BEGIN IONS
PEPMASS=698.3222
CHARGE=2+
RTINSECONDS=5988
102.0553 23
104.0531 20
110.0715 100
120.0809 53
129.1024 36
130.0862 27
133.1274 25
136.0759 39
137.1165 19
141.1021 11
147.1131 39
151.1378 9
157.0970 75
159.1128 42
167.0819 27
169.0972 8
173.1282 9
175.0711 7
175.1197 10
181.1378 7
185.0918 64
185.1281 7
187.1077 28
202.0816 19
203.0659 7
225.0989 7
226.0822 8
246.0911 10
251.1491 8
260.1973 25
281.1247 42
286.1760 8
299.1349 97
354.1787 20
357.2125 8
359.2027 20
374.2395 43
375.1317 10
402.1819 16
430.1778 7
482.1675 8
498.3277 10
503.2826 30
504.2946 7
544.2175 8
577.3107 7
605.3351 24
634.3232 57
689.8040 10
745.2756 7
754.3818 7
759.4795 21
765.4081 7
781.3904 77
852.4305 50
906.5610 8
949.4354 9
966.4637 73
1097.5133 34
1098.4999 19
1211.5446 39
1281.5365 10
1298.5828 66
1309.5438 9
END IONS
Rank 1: PSNMNAFMENLK (prob. 0.99)
Mods: none | Formula: C59H94N16O19S2 | Monoisotopic mass: 1394.6323 Da | Source protein: Protein NipSnap homolog 3B (NIPSNAP3B, Q9BS92) | Species: Homo sapiens | Stretches of unproven order: none
Identified fragments: 147.1131 (y1); 260.1973 (y2); 374.2395 (y3); 503.2826 (y4); 634.3232 (y5); 781.3904 (y6); 852.4305 (y7); 966.4637 (y8); 1097.5133 (y9); 1211.5446 (y10); 1298.5828 (y11); 185.0918 (b2); 299.1349 (b3); 430.1778 (b4); 544.2175 (b5); 129.1024 (y1-H2O); 130.0862 (y1-NH3); 357.2125 (y3-NH3); 949.4354 (y8-NH3); 167.0819 (b2-H2O); 281.1247 (b3-H2O); 157.0970 (a2); 402.1819 (a4); 689.8040 (parent-NH3^2+); 202.0816 (int. SN); 246.0911 (int. NM); 375.1317 (int. MEN); 102.0553 (imm. E); 104.0531 (imm. M); 120.0809 (imm. F)

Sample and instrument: Sample: Homo sapiens. The sample: material: cultured cells; method: SILAC triplex (light, medium, heavy), Q Exactive HCD DDA; mixed cell types: embryonic stem cells, embryonic stem cell-derived MSC, bone marrow-derived MSC; extract: cytosolic protein fraction; fraction: 7. Digestion: trypsin. Peptides were fragmented with HCD.